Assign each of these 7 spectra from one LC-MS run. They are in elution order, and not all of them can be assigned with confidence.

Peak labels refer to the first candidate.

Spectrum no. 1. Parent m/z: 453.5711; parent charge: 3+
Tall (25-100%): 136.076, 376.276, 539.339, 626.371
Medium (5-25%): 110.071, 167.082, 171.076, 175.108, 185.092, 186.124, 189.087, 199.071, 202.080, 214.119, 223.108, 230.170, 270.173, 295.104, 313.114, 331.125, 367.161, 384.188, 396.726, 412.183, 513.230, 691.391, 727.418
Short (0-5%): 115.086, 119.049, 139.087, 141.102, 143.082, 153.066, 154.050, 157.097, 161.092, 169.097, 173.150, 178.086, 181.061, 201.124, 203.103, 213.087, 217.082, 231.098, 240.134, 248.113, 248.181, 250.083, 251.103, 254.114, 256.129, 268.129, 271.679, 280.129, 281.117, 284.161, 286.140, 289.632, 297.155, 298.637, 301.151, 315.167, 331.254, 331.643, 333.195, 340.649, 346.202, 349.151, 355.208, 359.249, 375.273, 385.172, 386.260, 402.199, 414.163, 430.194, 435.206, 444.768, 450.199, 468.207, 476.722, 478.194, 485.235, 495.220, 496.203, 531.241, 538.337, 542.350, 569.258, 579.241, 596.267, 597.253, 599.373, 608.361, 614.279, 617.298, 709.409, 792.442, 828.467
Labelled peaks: none made
First choice: none found

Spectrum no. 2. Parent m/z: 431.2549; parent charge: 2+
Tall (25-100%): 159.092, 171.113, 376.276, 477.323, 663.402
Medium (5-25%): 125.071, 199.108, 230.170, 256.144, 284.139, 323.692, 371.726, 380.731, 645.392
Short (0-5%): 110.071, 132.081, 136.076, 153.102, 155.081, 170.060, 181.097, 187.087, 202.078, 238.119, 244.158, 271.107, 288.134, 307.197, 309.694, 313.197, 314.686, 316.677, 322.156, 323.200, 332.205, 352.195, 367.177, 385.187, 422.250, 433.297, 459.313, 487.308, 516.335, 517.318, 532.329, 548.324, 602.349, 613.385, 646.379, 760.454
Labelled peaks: none made
First choice: not identified

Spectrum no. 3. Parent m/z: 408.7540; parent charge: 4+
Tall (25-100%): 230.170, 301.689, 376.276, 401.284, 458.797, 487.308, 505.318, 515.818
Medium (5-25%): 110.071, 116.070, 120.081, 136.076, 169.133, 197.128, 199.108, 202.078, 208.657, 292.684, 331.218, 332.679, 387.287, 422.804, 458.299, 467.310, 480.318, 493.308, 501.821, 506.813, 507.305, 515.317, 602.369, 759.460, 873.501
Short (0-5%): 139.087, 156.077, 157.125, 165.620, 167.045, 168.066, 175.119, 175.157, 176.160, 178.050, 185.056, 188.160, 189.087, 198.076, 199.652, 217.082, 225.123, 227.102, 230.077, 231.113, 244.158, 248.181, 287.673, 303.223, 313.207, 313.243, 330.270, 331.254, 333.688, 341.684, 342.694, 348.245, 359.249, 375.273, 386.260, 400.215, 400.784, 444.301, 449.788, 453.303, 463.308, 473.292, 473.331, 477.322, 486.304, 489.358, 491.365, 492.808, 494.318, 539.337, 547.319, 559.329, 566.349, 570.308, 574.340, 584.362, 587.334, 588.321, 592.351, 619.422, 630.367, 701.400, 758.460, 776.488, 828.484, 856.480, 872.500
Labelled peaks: 199.108 (int(PE-CO)), 227.102 (int(PE)), 230.077 (int(DN)), 230.170 (intact tag), 244.158 (y2-H2O++), 292.684 (y3-H2O++), 301.689 (y3++), 303.223 (a1), 331.218 (b1), 359.249 (y1-NH3), 376.276 (y1), 401.284 (b3++), 444.301 (b2), 449.788 (b4-H2O++), 458.797 (b4++), 473.292 (int(K(tmt)D)), 487.308 (y2-H2O), 505.318 (y2), 506.813 (b5-H2O++), 507.305 (b5-NH3++), 515.818 (b5++), 584.362 (y3-H2O), 587.334 (int(K(tmt)DN)), 602.369 (y3)
First choice: (tmt)-TIK(tmt)DNPEK(tmt)
Assignment confidence: 95%
Runners-up: none
Chemical formula: C64[13C]12H129N14[15N]3O21
Precursor error: +0.4 ppm
Cleavages seen: 7 of 7
Stretches of unproven order: none

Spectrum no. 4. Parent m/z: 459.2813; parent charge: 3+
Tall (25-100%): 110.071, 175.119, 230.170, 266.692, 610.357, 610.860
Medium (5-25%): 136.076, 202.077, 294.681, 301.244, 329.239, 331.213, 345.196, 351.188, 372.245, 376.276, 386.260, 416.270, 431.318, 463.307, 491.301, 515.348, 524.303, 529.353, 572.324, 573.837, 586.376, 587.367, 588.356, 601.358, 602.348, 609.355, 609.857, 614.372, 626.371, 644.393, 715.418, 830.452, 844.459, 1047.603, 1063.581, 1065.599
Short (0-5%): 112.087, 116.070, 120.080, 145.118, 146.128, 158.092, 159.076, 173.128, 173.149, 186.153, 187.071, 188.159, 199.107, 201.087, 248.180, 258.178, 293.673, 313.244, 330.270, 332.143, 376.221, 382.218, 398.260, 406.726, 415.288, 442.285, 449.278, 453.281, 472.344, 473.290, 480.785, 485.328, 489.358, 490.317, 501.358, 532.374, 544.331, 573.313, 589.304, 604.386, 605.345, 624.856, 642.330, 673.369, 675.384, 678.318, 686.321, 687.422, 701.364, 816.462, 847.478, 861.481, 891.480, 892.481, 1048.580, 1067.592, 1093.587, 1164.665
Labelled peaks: none made
First choice: unassigned

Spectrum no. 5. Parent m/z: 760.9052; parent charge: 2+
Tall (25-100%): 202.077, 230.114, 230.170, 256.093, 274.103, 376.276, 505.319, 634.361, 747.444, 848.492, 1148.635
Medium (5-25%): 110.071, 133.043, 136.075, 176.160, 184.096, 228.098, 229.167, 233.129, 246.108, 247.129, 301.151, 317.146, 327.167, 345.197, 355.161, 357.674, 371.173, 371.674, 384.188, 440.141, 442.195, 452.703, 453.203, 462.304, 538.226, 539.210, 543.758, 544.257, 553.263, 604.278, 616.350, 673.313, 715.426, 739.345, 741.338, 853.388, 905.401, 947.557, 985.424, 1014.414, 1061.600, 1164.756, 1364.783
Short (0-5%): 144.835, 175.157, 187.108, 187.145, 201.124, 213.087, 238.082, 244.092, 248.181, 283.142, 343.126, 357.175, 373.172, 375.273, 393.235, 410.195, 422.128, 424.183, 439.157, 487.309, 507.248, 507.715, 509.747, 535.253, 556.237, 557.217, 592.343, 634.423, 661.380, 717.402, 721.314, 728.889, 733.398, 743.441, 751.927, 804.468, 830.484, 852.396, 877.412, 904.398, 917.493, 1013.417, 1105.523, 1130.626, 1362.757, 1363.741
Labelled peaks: none made
First choice: no reliable match

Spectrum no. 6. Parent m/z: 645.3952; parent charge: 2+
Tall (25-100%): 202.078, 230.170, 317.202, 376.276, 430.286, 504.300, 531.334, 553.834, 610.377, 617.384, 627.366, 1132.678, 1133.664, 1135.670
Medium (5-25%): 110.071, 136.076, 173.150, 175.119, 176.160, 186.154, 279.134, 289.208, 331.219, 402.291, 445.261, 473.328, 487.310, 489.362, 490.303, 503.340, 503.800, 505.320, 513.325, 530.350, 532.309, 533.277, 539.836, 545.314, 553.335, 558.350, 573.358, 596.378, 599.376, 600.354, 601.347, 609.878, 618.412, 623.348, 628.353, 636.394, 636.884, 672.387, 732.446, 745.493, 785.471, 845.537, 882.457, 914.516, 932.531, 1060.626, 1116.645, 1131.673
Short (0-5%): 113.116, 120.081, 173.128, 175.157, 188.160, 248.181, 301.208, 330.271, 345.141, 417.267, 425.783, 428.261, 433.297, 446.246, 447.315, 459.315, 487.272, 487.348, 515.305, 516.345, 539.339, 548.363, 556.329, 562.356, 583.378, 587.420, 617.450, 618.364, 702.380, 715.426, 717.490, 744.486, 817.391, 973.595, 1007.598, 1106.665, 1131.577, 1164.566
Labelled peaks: 230.170 (intact tag), 289.208 (a1), 317.202 (b1), 376.276 (y1), 417.267 (a2), 445.261 (b2), 487.310 (y2-H2O), 505.320 (y2), 530.350 (a3), 558.350 (b3), 618.412 (y3), 636.394 (prec-H2O++), 636.884 (prec-NH3++), 672.387 (b4), 715.426 (y4-NH3), 732.446 (y4), 785.471 (b5), 845.537 (y5), 914.516 (b6), 973.595 (y6)
First choice: (tmt)-SQINLEK(tmt)
Assignment confidence: 75%
Runners-up: none

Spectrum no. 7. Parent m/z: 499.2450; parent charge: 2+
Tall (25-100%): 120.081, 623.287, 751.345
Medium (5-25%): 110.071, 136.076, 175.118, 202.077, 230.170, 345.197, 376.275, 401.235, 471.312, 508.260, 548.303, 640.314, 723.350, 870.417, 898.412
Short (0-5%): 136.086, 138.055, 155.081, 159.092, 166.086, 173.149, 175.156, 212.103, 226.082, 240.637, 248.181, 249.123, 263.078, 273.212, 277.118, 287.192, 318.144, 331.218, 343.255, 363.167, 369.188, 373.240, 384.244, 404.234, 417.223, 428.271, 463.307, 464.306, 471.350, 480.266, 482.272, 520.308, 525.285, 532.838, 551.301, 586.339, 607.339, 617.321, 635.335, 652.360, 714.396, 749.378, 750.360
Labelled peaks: none made
First choice: unidentified

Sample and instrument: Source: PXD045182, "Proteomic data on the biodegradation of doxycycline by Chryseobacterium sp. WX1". Sample species: Chryseobacterium sp. P567. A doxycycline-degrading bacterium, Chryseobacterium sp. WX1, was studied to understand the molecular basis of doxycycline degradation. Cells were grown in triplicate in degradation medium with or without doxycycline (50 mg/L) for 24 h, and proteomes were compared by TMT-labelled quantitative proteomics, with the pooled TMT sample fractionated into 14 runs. Experimental condition: strain: WX1; material: cells; time: 24 h; medium: doxycycline degradation medium. The protease used was trypsin. Acquisition: HCD on Orbitrap Exploris 480.